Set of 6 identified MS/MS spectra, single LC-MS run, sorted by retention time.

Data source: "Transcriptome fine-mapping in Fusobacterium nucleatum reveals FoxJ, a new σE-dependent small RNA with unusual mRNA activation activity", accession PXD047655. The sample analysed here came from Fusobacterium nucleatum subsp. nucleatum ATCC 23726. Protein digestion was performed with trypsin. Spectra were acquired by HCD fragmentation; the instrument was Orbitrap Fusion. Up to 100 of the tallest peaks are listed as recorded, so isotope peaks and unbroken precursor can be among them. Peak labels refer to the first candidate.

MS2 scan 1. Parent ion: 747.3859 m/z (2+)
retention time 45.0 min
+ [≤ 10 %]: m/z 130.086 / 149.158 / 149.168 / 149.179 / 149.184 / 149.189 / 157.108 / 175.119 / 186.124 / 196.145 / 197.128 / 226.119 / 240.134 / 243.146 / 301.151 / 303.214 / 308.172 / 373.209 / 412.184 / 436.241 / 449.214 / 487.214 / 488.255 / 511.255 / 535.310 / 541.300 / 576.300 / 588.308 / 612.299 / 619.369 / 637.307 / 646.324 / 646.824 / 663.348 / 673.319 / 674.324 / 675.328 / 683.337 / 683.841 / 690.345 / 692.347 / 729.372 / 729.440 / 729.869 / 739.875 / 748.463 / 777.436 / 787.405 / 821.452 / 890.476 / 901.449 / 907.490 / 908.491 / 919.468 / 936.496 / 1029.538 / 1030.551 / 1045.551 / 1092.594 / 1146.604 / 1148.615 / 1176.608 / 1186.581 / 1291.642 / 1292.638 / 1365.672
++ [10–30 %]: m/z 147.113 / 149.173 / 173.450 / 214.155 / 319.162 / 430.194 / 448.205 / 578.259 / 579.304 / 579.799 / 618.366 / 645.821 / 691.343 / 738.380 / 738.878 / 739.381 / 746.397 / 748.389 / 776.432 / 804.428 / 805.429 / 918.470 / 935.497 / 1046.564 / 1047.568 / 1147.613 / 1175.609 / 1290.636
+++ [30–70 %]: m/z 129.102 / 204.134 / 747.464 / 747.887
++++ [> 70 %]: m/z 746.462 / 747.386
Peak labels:
y1	147.113
y2	204.134
y3	319.162
y4	448.205
y5	576.300
y6	690.345
y9	1045.551
b3	449.214
b4	578.259
b5	691.343
b6	804.428
b7	918.470
b8	1046.564
b9	1175.609
b9(2+)	588.308
b10	1290.636
b10(2+)	645.821
y1-H2O	129.102
y1-NH3	130.086
y2-H2O	186.124
y3-H2O	301.151
y4-H2O	430.194
b6-NH3	787.405
b7-NH3	901.449
b8-NH3	1029.538
b9-H2O(2+)	579.304
b9-NH3(2+)	579.799
b10-NH3(2+)	637.307
a5	663.348
a6	776.432
a7	890.476
a9	1147.613
precursor-H2O(2+)	738.380
precursor-NH3(2+)	738.878
precursor(2+)	747.386
int. NK	243.146
int. NKED	487.214
b10(2+) iso1	646.324
b10(2+) iso2	646.824
b5 iso1	692.347
precursor-NH3(2+) iso1	739.381
precursor(2+) iso1	747.887
precursor(2+) iso2	748.389
a6 iso1	777.436
b6 iso1	805.429
b7 iso1	919.468
b8 iso1	1047.568
a9 iso1	1148.615
b9 iso1	1176.608
b10 iso1	1291.642
b10 iso2	1292.638
Top hit: RYEELINKEDGK (99%)
Precursor error: +3.4 ppm
Matched intensity: 61%
Bond coverage: 9 of 11
From protein: Choline/ethanolamine kinase (HMPREF0397_0551, D5RBG6)
Protein's organism: Fusobacterium nucleatum
Order not fixed by the main ion series: R1-E3

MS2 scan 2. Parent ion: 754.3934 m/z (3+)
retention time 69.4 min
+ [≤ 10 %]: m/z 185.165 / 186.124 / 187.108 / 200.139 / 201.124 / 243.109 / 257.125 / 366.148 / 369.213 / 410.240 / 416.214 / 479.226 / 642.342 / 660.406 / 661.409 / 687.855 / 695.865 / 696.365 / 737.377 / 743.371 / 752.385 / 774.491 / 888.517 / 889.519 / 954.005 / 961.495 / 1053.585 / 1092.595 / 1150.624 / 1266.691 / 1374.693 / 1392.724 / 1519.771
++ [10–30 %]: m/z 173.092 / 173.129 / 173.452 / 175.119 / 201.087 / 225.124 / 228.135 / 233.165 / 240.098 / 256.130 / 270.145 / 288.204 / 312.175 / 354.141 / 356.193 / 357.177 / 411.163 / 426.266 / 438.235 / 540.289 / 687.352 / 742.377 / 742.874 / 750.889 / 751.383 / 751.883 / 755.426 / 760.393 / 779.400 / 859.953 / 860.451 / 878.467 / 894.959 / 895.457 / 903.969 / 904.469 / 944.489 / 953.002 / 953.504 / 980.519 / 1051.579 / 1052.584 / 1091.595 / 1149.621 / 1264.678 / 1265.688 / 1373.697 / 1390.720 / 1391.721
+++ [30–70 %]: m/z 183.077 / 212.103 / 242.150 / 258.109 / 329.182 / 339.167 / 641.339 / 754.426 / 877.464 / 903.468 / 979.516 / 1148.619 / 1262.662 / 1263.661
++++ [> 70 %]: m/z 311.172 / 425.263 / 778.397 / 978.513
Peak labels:
y1	175.119
y2	288.204
y3	425.263
y4	540.289
y5	641.339
y6	778.397
y7	877.464
y8	978.513
y9	1091.595
y10	1148.619
y11	1262.662
y12	1390.720
y12(2+)	695.865
y15(2+)	859.953
y16(2+)	903.468
y17(2+)	953.002
b2	201.087
b3	258.109
b4	357.177
y6-H2O	760.393
y8-NH3	961.495
y12-NH3	1373.697
y12-NH3(2+)	687.352
y13-H2O(2+)	750.889
y13-NH3(2+)	751.383
y16-NH3(2+)	894.959
y17-NH3(2+)	944.489
b2-H2O	183.077
b3-H2O	240.098
b4-H2O	339.167
b5-H2O	438.235
a2	173.092
a4	329.182
int. SL-CO	173.129
int. VS	187.108
int. SL	201.124
int. AGV	228.135
int. LQ	242.150
int. QN	243.109
int. QQ	257.125
int. HTD	354.141
int. SSLQ	416.214
y3 iso1	426.266
y5 iso1	642.342
y12-NH3(2+) iso1	687.855
y12(2+) iso1	696.365
y13-NH3(2+) iso1	751.883
y13-NH3(2+) iso2	752.385
y6 iso1	779.400
y15(2+) iso1	860.451
y7 iso1	878.467
y16-NH3(2+) iso1	895.457
y16(2+) iso1	903.969
y16(2+) iso2	904.469
y17(2+) iso1	953.504
y17(2+) iso2	954.005
y8 iso1	979.516
y8 iso2	980.519
y9 iso1	1092.595
y10 iso1	1149.621
y10 iso2	1150.624
y11 iso1	1263.661
y12-NH3 iso1	1374.693
y12 iso1	1391.721
y12 iso2	1392.724
Top hit: EAGVVSSLQQNGITVHTDHIR (99%)
Precursor error: +1.0 ppm
Matched intensity: 73%
Bond coverage: 17 of 20
From protein: LUD domain-containing protein (HMPREF0397_1652, D5REL7)
Protein's organism: Fusobacterium nucleatum
Order not fixed by the main ion series: E1-A2, S7-Q9

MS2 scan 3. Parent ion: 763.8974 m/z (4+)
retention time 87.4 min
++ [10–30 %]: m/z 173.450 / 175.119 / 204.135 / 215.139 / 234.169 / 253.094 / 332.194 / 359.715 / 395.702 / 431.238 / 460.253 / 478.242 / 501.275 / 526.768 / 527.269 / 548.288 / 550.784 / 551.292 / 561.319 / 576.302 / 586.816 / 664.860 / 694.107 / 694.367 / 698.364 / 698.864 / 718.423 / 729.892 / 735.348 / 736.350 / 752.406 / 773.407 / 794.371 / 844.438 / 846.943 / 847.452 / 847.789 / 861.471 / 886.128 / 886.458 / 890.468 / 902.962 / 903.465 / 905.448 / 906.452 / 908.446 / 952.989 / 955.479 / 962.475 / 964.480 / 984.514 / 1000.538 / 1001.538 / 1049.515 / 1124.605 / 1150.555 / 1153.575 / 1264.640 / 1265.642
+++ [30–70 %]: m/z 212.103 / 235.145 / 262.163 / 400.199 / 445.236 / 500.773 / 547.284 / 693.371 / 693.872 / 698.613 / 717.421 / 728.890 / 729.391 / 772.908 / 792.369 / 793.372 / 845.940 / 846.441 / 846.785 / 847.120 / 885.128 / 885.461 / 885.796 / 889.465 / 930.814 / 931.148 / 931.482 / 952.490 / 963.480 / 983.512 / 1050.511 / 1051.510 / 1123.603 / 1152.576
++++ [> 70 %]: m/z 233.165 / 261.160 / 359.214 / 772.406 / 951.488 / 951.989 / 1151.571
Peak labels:
y1	175.119
y6	717.421
y6(2+)	359.214
y9	1000.538
y9(2+)	500.773
y10(2+)	551.292
y11(2+)	586.816
y13(2+)	664.860
y14(2+)	693.371
y15(2+)	728.890
y16(2+)	772.406
y17(2+)	845.940
y18(2+)	902.962
y19(2+)	951.488
y26(3+)	885.128
y27(3+)	930.814
y27(4+)	698.364
b3	400.199
b8	955.479
b8(2+)	478.242
b9(2+)	526.768
b10(2+)	576.302
y3-NH3	445.236
y9-NH3	983.512
a2	235.145
int. PN	212.103
int. HD	253.094
y6(2+) iso1	359.715
y9(2+) iso1	501.275
b9(2+) iso1	527.269
y14(2+) iso1	693.872
y27(4+) iso1	698.613
y27(4+) iso2	698.864
y6 iso1	718.423
y15(2+) iso1	729.391
y15(2+) iso2	729.892
y16(2+) iso1	772.908
y16(2+) iso2	773.407
y17(2+) iso1	846.441
y17(2+) iso2	846.943
y17(2+) iso3	847.452
y26(3+) iso1	885.461
y26(3+) iso2	885.796
y26(3+) iso3	886.128
y18(2+) iso1	903.465
y27(3+) iso1	931.148
y27(3+) iso2	931.482
y19(2+) iso1	951.989
y19(2+) iso2	952.490
y19(2+) iso3	952.989
y9-NH3 iso1	984.514
y9 iso1	1001.538
Top hit: YVHDNGRLPVPNFSAGGVATPADAALMRR (99%)
Precursor error: +4.7 ppm
Matched intensity: 56%
Bond coverage: 16 of 28
From protein: Pyridoxal 5'-phosphate synthase subunit PdxS (pdxS, Q8RDP7)
Protein's organism: Fusobacterium nucleatum
Order not fixed by the main ion series: Y1-V2, D4-L8, G17-V18, P21-D23, A24-R28

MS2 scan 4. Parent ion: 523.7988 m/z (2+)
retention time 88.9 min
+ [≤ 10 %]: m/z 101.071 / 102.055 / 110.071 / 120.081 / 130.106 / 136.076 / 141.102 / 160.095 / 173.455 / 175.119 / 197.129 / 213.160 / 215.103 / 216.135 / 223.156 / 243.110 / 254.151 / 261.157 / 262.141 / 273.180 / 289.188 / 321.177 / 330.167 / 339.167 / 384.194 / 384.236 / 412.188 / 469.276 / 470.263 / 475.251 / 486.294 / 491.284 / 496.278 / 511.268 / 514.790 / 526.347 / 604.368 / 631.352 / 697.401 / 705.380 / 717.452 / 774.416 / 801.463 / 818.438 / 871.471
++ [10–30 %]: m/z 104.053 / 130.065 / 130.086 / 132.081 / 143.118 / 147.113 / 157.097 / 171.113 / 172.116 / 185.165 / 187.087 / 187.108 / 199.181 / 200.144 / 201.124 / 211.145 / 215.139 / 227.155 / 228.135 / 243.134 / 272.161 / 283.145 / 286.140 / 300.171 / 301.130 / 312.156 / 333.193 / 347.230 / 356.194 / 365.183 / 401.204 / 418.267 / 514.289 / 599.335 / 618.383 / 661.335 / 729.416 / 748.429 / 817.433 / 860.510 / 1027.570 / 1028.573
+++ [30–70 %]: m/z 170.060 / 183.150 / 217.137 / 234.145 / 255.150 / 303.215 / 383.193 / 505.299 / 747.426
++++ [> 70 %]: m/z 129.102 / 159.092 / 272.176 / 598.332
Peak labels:
y1	147.113
y2	234.145
y3	347.230
y4	418.267
y5	505.299
y6	618.383
y7	747.426
y8	860.510
b2	300.171
y1-H2O	129.102
y1-NH3	130.086
y2-H2O	216.135
y4-NH3(2+)	201.124
y7-H2O	729.416
a2	272.176
int. ISA-H2O	254.151
int. ISA	272.161
int. EIS-H2O	312.156
int. EIS	330.167
int. EISA	401.204
E immonium	102.055
W immonium	159.092
y1-H2O iso1	130.106
W immonium iso1	160.095
a2 iso1	273.180
y7 iso1	748.429
Top hit: WIEISALSK (99%)
Precursor error: +2.1 ppm
Matched intensity: 37%
Bond coverage: 8 of 8
From protein: tRNA modification GTPase MnmE (mnmE, Q8RHA2)
Protein's organism: Fusobacterium nucleatum
Order not fixed by the main ion series: none

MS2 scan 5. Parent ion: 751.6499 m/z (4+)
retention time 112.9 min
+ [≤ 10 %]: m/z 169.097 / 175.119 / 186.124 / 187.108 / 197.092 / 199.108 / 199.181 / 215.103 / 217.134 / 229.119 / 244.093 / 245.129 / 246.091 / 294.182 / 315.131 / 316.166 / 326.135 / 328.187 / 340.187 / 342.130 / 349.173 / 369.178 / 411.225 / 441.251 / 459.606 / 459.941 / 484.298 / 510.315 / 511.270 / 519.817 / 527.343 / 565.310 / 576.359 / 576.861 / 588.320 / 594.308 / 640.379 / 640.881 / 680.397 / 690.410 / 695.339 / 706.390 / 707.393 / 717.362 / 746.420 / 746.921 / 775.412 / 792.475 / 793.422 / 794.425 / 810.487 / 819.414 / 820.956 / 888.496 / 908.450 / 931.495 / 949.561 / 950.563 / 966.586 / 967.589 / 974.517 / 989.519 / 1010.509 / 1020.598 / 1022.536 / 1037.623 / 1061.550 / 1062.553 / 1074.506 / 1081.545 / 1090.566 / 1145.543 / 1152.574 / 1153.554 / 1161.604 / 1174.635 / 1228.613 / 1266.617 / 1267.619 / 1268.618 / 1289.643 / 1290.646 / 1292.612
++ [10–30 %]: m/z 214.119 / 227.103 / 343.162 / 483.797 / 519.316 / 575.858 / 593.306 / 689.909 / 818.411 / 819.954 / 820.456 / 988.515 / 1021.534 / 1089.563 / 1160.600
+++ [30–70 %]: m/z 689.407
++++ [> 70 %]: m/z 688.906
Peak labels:
y1	175.119
y4	527.343
y9	966.586
y9(2+)	483.797
y10	1037.623
y10(2+)	519.316
y11(2+)	575.858
y12(2+)	640.379
y13(2+)	688.906
y13(3+)	459.606
y14(2+)	746.420
y15(2+)	819.954
b2	229.119
b3	343.162
b5	593.306
b6	706.390
b7	793.422
b9	1021.534
b9(2+)	511.270
b10	1152.574
b11	1266.617
y4-NH3	510.315
y9-NH3	949.561
y10-NH3	1020.598
y13-NH3(2+)	680.397
b3-NH3	326.135
b7-H2O	775.412
b8-H2O	888.496
a5	565.310
int. AP	169.097
int. NV-CO	186.124
int. VS	187.108
int. PE-CO	199.108
int. NV	214.119
int. PE	227.103
int. MN	246.091
int. PEI	340.187
int. DPE	342.130
int. PEIA	411.225
y13(3+) iso1	459.941
y9(2+) iso1	484.298
y10(2+) iso1	519.817
y11(2+) iso1	576.359
y11(2+) iso2	576.861
b5 iso1	594.308
y12(2+) iso1	640.881
y13(2+) iso1	689.407
y13(2+) iso2	689.909
y13(2+) iso3	690.410
b6 iso1	707.393
y14(2+) iso1	746.921
b7 iso1	794.425
y15(2+) iso1	820.456
y15(2+) iso2	820.956
y9-NH3 iso1	950.563
y9 iso1	967.589
b9 iso1	1022.536
b11 iso1	1267.619
b11 iso2	1268.618
Top hit: IDNLHISIDMNVFDPEIAPGVSVPVRR (99%)
Precursor error: +1.9 ppm
Matched intensity: 71%
Bond coverage: 17 of 26
From protein: arginase (cad, D5RE99)
Protein's organism: Fusobacterium nucleatum
Order not fixed by the main ion series: I1-D2, L4-H5, I8-D9, P19-V23, P24-R26

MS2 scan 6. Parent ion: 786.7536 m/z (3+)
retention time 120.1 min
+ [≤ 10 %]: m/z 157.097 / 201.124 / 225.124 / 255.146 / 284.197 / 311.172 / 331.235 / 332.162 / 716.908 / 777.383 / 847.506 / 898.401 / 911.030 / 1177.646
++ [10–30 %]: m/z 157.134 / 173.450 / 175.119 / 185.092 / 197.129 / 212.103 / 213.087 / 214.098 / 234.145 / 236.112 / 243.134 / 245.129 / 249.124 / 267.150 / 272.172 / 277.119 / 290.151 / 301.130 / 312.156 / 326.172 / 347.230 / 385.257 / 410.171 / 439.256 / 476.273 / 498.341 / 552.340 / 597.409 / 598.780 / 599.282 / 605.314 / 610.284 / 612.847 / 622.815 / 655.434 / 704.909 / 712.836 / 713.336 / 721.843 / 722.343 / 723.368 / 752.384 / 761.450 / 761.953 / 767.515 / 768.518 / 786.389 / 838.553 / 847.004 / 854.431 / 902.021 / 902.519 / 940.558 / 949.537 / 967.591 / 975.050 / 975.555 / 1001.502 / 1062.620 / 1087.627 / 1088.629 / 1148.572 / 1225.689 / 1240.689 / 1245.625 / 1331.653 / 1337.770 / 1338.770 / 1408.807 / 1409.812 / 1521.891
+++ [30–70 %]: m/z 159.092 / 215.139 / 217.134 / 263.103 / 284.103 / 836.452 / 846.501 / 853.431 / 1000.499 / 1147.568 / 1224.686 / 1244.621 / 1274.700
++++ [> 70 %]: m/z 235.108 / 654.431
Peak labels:
y3	331.235
y8	940.558
y9	1087.627
y10	1224.686
y10(2+)	612.847
y11	1337.770
y12	1408.807
y12(2+)	704.909
y13	1521.891
y13(2+)	761.450
y15(2+)	846.501
y17(2+)	975.050
b2	263.103
b3	410.171
y16-NH3(2+)	902.021
a2	235.108
int. GIL	284.197
a2 iso1	236.112
y13(2+) iso1	761.953
y15(2+) iso1	847.004
y15(2+) iso2	847.506
y16-NH3(2+) iso1	902.519
y17(2+) iso1	975.555
y9 iso1	1088.629
y10 iso1	1225.689
y11 iso1	1338.770
y12 iso1	1409.812
Top hit: DFFEQGILALHFNRPLEAIK (90%)
Precursor error: -6.0 ppm
Matched intensity: 27%
Bond coverage: 10 of 19
From protein: Tetratricopeptide repeat family protein (HMPREF0397_0782, D5RC47)
Protein's organism: Fusobacterium nucleatum
Order not fixed by the main ion series: D1-F2, E4-Q5, G6-I7, N13-E17, A18-K20
Looks chimeric with: EISPFFTFEELSK (2+), giving y2 234.145, b2 243.134, y3 347.230, y4 476.273, y5 605.314, y6 752.384, y7 853.431, y8 1000.499, y9 1147.568, y10 1244.621, y11 1331.653